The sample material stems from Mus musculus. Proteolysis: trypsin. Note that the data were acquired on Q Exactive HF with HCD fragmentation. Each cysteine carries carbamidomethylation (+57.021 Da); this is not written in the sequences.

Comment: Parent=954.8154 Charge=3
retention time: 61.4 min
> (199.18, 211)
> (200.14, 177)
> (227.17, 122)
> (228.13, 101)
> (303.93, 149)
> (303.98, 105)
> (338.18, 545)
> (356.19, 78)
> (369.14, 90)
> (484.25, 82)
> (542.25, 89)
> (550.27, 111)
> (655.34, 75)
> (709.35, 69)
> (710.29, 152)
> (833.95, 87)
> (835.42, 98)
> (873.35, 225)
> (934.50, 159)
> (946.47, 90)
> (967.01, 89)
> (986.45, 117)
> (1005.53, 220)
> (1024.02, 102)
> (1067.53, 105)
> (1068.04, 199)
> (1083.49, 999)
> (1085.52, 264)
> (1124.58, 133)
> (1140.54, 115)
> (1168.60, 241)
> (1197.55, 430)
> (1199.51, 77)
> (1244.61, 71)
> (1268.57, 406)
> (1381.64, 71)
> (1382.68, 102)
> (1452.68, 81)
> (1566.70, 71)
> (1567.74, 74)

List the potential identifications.
IIENLHDVAYKNALANPLYCPDYR
Probability: 99%
Other candidates: -

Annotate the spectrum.
199.18 a2 | 200.14 NL-CO internal | 227.17 b2 | 228.13 NL internal | 338.18 y2 | 542.25 y8 2+ | 550.27 y4 | 710.29 y5 | 835.42 b7 | 873.35 y6 | 934.50 b8 | 986.45 y7 | 1005.53 b9 | 1083.49 y8 | 1140.54 y19 2+ | 1168.60 b10 | 1197.55 y9 | 1268.57 y10 | 1381.64 y11 | 1452.68 y12